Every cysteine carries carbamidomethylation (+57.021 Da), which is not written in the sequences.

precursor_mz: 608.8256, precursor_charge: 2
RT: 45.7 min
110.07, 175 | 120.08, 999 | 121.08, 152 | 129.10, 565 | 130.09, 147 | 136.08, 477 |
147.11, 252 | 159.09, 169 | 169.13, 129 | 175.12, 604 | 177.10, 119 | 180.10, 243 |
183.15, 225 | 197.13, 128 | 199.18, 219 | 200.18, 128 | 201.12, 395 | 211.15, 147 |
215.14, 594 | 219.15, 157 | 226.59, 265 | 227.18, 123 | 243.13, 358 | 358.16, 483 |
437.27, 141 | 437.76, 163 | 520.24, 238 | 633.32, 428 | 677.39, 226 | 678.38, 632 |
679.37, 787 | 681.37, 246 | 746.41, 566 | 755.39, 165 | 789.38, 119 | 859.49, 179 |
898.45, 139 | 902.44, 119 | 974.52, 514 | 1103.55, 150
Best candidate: LEDILLETDR (almost certain, 99%)
Formula: C52H89N13O20
Theoretical neutral mass: 1215.6347 Da
Precursor mass error: +1.6 ppm
Matched intensity: 34%
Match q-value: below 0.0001
Protein's organism: Arabidopsis thaliana
Neutral mass: 1215.637 Da
Fragment assignments: y1 (175.12) | y4 (520.24) | y5 (633.32) | y6 (746.41) | y7 (859.49) | y8 (974.52) | y9 (1103.55) | b2 (243.13) | b3 (358.16) | a2 (215.14)

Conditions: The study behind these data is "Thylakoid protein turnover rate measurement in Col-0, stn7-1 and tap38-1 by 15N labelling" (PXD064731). Sample organism: Arabidopsis thaliana. Conditions of this sample: strain: Col-0; genotype: wild type; treatment: 15N metabolic labelling. The proteins underwent trypsin digestion. MS/MS on Orbitrap Exploris 240, fragmentation by HCD.